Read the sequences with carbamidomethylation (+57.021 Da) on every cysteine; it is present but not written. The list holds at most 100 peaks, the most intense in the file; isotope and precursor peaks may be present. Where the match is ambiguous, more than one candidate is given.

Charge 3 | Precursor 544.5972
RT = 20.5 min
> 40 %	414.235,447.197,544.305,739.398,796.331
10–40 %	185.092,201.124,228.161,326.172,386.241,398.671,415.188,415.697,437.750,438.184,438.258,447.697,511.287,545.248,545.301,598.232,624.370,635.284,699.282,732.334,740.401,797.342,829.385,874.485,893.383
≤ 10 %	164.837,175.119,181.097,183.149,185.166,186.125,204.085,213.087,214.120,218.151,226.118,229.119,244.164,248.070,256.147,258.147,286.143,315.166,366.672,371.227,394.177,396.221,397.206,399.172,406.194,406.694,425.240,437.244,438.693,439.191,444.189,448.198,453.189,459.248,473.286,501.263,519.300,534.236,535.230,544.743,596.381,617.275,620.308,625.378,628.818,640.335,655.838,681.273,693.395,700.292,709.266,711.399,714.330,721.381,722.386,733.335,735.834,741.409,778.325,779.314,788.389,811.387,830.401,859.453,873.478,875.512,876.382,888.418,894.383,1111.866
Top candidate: KGEVPIDPPTGM[Oxidation]CSK
Confidence: 99%
Runners-up: nothing close
Calculated monoisotopic mass: 1630.7695 Da | Precursor mass error: +0.2 ppm | Share of listed intensity explained: 66% | From protein: Beta-defensin (DEFB126, F7BFE6) | Organism: Equus caballus | Observed mass: 1630.770 Da | Order not shown by the fragments: K1-G2, G11-M12, C13-K15
Assigned peaks: int(DP-CO) (185.092); b2 (186.125); int(EV-CO) (201.124); int(DP) (213.087); int(EV) (229.119); int(CS) (248.070); b5^2+ (256.147); b3 (315.166); int(EVP) (326.172); y7-CH4SO^2+ (366.672); a4 (386.241); y3 (394.177); b4-H2O (396.221); b4-NH3 (397.206); y7^2+ (398.671); y7^2+ iso1 (399.172); b4 (414.235); int(VPID) (425.240); y8^2+ (447.197); y8^2+ iso1 (447.697); y8^2+ iso2 (448.198); b5 (511.287); y5-CH4SO (534.236); y5 (598.232); b6 (624.370); b6 iso1 (625.378); y6-CH4SO (635.284); y6-H2O (681.273); y6 (699.282); y6 iso1 (700.292); a7 (711.399); b7-H2O (721.381); y7-CH4SO (732.334); y7-CH4SO iso1 (733.335); b7 (739.398); b7 iso1 (740.401); b7 iso2 (741.409); y7-H2O (778.325); y7 (796.331); y7 iso1 (797.342); y8-CH4SO (829.385); y8 (893.383); y8 iso1 (894.383)

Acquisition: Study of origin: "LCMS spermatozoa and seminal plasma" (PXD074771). The sample was obtained from Equus caballus. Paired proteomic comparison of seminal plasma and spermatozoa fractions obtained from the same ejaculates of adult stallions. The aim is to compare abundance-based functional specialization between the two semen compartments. Conditions of this sample: material: seminal plasma. Protein digestion was performed with trypsin. MS/MS on Q Exactive HF, fragmentation by HCD.